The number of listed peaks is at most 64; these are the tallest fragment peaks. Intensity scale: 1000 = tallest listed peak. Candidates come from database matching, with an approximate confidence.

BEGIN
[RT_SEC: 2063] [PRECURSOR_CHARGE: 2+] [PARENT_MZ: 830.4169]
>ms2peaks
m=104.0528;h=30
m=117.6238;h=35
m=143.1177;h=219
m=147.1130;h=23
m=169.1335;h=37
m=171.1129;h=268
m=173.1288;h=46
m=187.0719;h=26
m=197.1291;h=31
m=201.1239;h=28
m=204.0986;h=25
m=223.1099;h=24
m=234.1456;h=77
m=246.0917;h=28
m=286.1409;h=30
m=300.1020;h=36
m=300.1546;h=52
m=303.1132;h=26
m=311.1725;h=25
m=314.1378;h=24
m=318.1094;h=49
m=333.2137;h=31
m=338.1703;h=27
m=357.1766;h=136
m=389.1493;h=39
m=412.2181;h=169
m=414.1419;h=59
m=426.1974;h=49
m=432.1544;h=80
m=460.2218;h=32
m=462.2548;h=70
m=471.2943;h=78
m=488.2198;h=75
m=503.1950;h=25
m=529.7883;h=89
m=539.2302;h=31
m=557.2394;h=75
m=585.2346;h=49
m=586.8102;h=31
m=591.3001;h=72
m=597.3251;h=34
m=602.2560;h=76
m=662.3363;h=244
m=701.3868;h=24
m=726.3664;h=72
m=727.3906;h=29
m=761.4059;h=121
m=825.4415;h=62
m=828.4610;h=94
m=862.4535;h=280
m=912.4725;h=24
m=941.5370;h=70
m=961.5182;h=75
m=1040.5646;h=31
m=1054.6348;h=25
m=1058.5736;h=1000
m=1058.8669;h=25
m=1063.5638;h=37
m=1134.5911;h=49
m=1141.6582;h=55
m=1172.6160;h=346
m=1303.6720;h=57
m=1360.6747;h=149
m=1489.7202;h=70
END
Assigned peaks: 147.1130 = y1, 234.1456 = y2, 333.2137 = y3, 462.2548 = y4, 591.3001 = y5, 662.3363 = y6, 761.4059 = y7, 862.4535 = y8, 961.5182 = y9, 1058.5736 = y10, 529.7883 = y10++, 1172.6160 = y11, 586.8102 = y11++, 1303.6720 = y12, 1360.6747 = y13, 1489.7202 = y14, 171.1129 = b2, 300.1546 = b3, 357.1766 = b4, 488.2198 = b5, 602.2560 = b6, 1040.5646 = y10-H2O, 585.2346 = b6-NH3, 143.1177 = a2, 460.2218 = a5, 169.1335 = int PV-CO, 187.0719 = int EG, 197.1291 = int PV, 246.0917 = int MN, 286.1409 = int VEG, 300.1020 = int EGM-H2O, 303.1132 = int GMN, 311.1725 = int NPV, 318.1094 = int EGM, 412.2181 = int NPVT, 432.1544 = int EGMN, 597.3251 = int PVTVAE, 104.0528 = immonium M
Putative peptide: AVEGMNPVTVAEEVSK
P(correct): 99%
PTMs: none
Elemental formula: C70H118N18O26S
Calculated monoisotopic mass: 1658.8185 Da
Precursor mass error: +0.4 ppm
Cleavages seen: 14 of 15
Order taken from the database: A1-V2
Probable co-eluting peptide: SIGPYSLITQQPLGGK (2+, m/z 829.96): 201.1239 = b2, 471.2943 = y5, 828.4610 = y8, 941.5370 = y9, 1141.6582 = y11

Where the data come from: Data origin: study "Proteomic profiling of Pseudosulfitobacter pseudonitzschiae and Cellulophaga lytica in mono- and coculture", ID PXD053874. The study's record names Cellulophaga lytica and Pseudosulfitobacter pseudonitzschiae. Recorded for this sample: material: cells from agar colonies; medium: RMAR agar (1.2% agar). The enzyme used for digestion was trypsin. Acquisition details: instrument Orbitrap Exploris 480, fragmentation HCD.